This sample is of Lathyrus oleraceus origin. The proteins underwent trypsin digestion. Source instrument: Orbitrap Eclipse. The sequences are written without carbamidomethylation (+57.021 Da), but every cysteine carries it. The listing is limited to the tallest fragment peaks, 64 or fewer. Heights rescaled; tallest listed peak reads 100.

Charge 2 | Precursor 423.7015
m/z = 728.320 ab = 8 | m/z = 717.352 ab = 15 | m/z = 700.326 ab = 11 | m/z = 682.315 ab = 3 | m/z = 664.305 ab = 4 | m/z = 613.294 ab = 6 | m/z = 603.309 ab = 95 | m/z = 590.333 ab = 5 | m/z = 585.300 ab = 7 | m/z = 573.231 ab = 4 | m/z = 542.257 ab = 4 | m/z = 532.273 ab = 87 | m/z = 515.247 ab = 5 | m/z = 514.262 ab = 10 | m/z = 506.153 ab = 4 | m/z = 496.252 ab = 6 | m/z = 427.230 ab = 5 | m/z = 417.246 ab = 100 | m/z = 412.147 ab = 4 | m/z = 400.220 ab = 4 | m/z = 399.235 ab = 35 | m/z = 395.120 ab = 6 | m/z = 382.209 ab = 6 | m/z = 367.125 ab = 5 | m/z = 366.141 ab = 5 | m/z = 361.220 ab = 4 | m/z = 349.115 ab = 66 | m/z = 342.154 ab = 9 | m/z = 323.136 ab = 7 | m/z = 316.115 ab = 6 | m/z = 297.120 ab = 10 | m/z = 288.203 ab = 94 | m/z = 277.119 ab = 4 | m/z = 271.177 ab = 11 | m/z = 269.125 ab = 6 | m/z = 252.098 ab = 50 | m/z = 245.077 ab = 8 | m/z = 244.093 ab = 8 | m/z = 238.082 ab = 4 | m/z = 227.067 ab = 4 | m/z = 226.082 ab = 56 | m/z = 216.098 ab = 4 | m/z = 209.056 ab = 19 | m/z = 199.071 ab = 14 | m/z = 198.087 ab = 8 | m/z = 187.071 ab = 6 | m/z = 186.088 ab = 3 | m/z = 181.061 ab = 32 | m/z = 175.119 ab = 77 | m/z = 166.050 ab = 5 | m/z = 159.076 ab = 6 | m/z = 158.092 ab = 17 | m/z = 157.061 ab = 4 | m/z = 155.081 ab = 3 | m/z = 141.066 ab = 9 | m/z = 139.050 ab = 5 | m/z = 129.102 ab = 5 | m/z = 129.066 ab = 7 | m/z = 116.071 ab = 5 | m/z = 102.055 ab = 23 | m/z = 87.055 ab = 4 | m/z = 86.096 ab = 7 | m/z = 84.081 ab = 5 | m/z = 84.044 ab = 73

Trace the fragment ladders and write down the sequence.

Precursor m/z 423.7015 at 2+ works out to 845.388 Da neutral mass.

y ions in order from the C-terminus, measured from water plus a proton (19.018):
y1 175.119: +156.101 = R
y2 288.203: +113.084 = L/I
y3 417.246: +129.043 = E
y4 532.273: +115.027 = D
y5 603.309: +71.036 = A
y6 717.352: +114.043 = N
The gap from the last y ion to the whole peptide (MH+) is 129.04, which corresponds to E

So the match is ENADELR, and its mass works out to 845.388 Da. Caveat: nothing in these steps tells L from I.

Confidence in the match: 99%
Peak annotations: {"imm. E-H2O": 84.044, "imm. L/I": 86.096, "imm. N": 87.055, "a1": 102.055, "y1-NH3": 158.092, "AD-CO internal": 159.076, "y1": 175.119, "NA internal": 186.088, "AD internal": 187.071, "a2": 216.098, "b2-H2O": 226.082, "b2-NH3": 227.067, "b2": 244.093, "DE internal": 245.077, "y2-NH3": 271.177, "y2": 288.203, "b3-H2O": 297.120, "ADE internal": 316.115, "y3-H2O": 399.235, "y3-NH3": 400.220, "b4-H2O": 412.147, "y3": 417.246, "y4-H2O": 514.262, "y4-NH3": 515.247, "y4": 532.273, "y5-H2O": 585.300, "y5": 603.309, "y6-NH3": 700.326, "y6": 717.352}